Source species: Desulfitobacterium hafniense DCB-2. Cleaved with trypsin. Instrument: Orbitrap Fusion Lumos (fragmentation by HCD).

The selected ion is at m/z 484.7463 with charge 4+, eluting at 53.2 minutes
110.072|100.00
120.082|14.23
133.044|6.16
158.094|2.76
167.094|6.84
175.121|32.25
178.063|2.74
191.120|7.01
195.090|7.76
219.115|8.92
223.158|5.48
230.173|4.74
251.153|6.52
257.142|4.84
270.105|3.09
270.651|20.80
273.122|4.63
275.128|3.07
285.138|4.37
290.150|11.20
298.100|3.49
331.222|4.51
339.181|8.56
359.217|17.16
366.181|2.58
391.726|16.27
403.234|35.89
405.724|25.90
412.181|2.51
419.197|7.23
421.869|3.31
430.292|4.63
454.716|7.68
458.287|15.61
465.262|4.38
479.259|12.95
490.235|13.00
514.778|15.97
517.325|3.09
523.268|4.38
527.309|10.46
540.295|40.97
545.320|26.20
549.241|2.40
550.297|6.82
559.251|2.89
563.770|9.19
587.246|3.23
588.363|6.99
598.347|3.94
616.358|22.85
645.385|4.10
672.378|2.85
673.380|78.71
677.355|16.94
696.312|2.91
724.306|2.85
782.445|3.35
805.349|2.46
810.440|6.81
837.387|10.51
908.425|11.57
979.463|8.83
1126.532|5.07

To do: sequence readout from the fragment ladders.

At charge 4+, a precursor m/z of 484.7463 gives a neutral mass of 1934.956 Da.

y ions read from the C-terminal end; the starting point is water plus a proton (19.018):
y1 175.121: +156.103 = R
y2 290.150: +115.029 = D
y3 403.234: +113.084 = L/I
y4 540.295: +137.061 = H
y5 677.355: +137.060 = H
y6 837.387: +160.032 = C(+57.02)
y7 908.425: +71.038 = A
y8 979.463: +71.038 = A
y9 1126.532: +147.069 = F
Intact peptide (MH+) less the final y ion: 809.43 = an open gap

b series, read from the N-terminus, beginning at a proton (1.007):
b1 359.217: +358.210 = E with the terminal +229.16
b2 458.287: +99.070 = V
b3 545.320: +87.033 = S
b4 616.358: +71.038 = A
b5 673.380: +57.022 = G
b6 810.440: +137.060 = H

Record: peptide (+229.16)-EVSAGHFAAC(+57.02)HHLDR, matched; mass 1934.937 Da, calculated. The steps do not tell L from I, so the letters chosen there are not shown by the ladders.

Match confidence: secure
Peak identities: imm. H 110.072, imm. F 120.082, imm. C(cam) 133.044, y1-NH3 158.094, internal GH-CO 167.094, y1 175.121, internal FA-CO 191.120, internal GH 195.090, internal FA 219.115, internal HL-CO 223.158, cleaved tag 230.173, internal HL 251.153, internal HF-CO 257.142, internal C(+57.02)H-CO 270.105, y4^2 270.651, y2-NH3 273.122, internal HH 275.128, internal HF 285.138, y2 290.150, internal C(+57.02)H 298.100, a1 331.222, y5^2 339.181, b1 359.217, internal HLD 366.181, y3 403.234, b6^2 405.724, y6^2 419.197, y10^3 421.869, a2 430.292, y7^2 454.716, b2 458.287, b7^2 479.259, y8^2 490.235, b8^2 514.778, a3 517.325, y4-NH3 523.268, b3-H2O 527.309, y4 540.295, b3 545.320, b9^2 550.297, y9^2 563.770, a4 588.363, b4-H2O 598.347, b4 616.358, a5 645.385, b5 673.380, y5 677.355, a6 782.445, b6 810.440, y6 837.387, y7 908.425, y8 979.463, y9 1126.532